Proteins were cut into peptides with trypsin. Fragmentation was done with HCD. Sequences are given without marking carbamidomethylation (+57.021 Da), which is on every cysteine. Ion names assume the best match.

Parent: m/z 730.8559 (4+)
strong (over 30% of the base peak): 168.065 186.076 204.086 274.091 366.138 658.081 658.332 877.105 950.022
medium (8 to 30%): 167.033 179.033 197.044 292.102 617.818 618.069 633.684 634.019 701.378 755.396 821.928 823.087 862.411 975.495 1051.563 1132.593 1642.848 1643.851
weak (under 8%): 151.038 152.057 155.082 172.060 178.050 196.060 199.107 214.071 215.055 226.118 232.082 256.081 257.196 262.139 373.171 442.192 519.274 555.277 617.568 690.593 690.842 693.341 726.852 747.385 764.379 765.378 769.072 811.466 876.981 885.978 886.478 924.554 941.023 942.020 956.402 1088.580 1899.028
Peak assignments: 262.139 -> y2 +DK; 519.274 -> y4 +KE; 747.385 -> y6 +LD; 862.411 -> y7 +D; 975.495 -> y8 +I; 1088.580 -> y9 +I; 1642.848 -> y14; 821.928 -> y14^2; 885.978 -> y15^2 +K; 257.196 -> b2 +KK; 811.466 -> b7; 924.554 -> b8 +I; 373.171 -> y3-H2O; 168.065 -> oxonium HexNAc-2H2O; 186.076 -> oxonium HexNAc-H2O; 204.086 -> oxonium HexNAc; 274.091 -> oxonium NeuAc-H2O; 292.102 -> oxonium NeuAc; 366.138 -> oxonium HexHexNAc; 633.684 -> Y0^3; 701.378 -> Y1^3; 950.022 -> Y0^2; 1051.563 -> Y1^2; 1899.028 -> Y0; 199.107 -> internal-PT; 442.192 -> internal-PTEN; 555.277 -> internal-PTENI; 634.019 -> Y0^3 iso1; 886.478 -> y15^2 iso1; 1643.851 -> y14 iso1
Peptide: KKPT(O-HexNAc2Hex2NeuAc1)ENIIIDLDKEDK
Assignment confidence: probable, 90%
Alternatives: n/a
Monoisotopic mass: 2919.3959 Da | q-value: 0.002 | Observed mass: 2919.394 Da